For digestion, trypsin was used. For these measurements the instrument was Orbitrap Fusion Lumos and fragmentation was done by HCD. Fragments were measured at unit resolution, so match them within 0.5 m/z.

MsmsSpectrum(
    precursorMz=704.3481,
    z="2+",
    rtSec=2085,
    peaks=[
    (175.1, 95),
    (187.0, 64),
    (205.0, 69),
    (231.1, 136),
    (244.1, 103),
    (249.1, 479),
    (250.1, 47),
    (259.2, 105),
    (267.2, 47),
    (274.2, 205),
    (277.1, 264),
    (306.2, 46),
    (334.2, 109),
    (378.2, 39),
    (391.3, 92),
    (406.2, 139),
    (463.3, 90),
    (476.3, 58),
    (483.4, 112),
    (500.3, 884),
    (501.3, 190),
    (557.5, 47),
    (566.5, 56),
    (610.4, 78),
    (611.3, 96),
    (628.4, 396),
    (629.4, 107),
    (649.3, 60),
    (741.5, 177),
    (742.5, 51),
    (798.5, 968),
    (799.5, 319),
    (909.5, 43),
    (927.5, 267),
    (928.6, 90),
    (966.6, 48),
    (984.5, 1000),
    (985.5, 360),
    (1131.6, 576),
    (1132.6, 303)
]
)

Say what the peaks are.
y1+ +R at 175.1; y2+ +V at 274.2; y4+ +PE at 500.3; y5+ +Q at 628.4; y6+ +L at 741.5; y7+ +G at 798.5; y8+ +E at 927.5; y9+ +G at 984.5; y10+ +F at 1131.6; y10++ at 566.5; b2+ +EF at 277.1; y4-NH3+ at 483.4; y5-NH3+ at 611.3; y8-H2O+ at 909.5; y9-H2O+ at 966.6; y10-H2O++ at 557.5; b2-H2O+ at 259.2; b3-H2O+ at 406.2; b4-H2O+ at 463.3; b6-H2O+ at 649.3; a2+ at 249.1; y4+ isotope at 501.3; y5+ isotope at 629.4; y6+ isotope at 742.5; y7+ isotope at 799.5; y8+ isotope at 928.6; y9+ isotope at 985.5; y10+ isotope at 1132.6

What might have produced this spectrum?
EFFGEGLQPEVR - very strong, 99%

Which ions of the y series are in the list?
y1, y2, y4, y5, y6, y7, y8, y9 and y10.

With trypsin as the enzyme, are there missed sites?
None present.

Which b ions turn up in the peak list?
b2.